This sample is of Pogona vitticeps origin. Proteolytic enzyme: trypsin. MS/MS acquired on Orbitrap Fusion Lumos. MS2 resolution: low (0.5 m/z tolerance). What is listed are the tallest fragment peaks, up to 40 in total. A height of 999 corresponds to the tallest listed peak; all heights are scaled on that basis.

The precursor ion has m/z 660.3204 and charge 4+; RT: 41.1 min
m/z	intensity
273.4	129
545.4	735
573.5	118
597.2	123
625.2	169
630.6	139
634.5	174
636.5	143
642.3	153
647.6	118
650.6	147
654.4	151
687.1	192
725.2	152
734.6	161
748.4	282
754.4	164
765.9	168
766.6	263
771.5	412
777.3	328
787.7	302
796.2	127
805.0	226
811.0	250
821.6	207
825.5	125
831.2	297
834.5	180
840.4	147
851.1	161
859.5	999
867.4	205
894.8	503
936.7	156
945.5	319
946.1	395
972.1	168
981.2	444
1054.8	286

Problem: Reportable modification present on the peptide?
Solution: Modifications to report: none.

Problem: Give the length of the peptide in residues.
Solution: Residues: 27.

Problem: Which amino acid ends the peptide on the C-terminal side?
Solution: The residue is lysine (K).

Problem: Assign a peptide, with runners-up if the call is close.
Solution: SASGVEFATAGSSNTDTGKVHGSLETK - near certain, 99%

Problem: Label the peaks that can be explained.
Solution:
771.5: y7
636.5: y12^2
687.1: y13^2
787.7: y15^2
831.2: y16^2
859.5: y17^2
573.5: y17^3
894.8: y18^2
597.2: y18^3
945.5: y19^2
981.2: y20^2
1054.8: y21^2
754.4: y7-NH3
972.1: y20-H2O^2

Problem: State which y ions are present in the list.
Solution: y7, y12, y13, y15, y16, y17, y18, y19, y20 and y21.